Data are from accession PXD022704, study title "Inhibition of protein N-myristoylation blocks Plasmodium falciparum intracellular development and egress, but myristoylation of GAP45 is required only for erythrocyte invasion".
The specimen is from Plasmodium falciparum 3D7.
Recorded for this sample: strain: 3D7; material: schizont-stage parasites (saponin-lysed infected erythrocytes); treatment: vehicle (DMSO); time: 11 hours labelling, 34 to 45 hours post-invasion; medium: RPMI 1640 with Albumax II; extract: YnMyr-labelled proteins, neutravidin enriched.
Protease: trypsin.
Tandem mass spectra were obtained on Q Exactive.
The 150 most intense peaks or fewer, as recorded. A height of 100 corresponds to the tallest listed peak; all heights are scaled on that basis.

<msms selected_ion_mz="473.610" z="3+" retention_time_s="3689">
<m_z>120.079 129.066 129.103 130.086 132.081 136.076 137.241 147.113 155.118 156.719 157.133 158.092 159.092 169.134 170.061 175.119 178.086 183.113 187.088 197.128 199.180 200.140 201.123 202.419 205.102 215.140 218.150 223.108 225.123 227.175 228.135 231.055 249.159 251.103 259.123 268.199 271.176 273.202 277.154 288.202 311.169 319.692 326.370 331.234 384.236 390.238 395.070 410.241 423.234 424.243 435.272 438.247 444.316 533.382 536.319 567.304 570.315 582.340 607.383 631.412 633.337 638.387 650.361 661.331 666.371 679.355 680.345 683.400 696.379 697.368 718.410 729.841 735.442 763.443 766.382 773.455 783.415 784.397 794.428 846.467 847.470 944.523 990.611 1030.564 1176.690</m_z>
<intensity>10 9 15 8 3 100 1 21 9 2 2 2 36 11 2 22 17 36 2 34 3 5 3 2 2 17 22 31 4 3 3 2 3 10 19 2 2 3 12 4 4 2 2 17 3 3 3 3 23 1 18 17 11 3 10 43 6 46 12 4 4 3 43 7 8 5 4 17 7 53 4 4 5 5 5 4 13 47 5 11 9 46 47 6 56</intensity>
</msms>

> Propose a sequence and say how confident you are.
EIWRVQYLLAK
Est. probability: 99%

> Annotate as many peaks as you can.
136.076 imm(Y); 1176.690 y9; 990.611 y8; 567.304 b4-H2O; 159.092 imm(W); 218.150 y2; 147.113 y1; 215.140 a2; 331.234 y3; 129.103 y1-H2O; 607.383 y5; 444.316 y4; 666.371 b5-H2O; 130.086 y1-NH3; 570.315 WRVQ internal; 794.428 b6-H2O; 200.140 y2-H2O; 735.442 y6; 718.410 y6-NH3; 225.123 b2-H2O; 201.123 y2-NH3; 390.238 YLL internal; 384.236 RVQ internal

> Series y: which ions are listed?
y1, y2, y3, y4, y5, y6, y8 and y9.

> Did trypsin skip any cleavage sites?
The sequence shows 1: after R4.

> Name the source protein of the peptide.
40S ribosomal protein S9, putative (PF3D7_0520000, Q8I3R0), residues 41 to 51.

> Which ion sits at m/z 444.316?
m/z 444.316, ion y4, the last 4 residues (LLAK), charge 1+.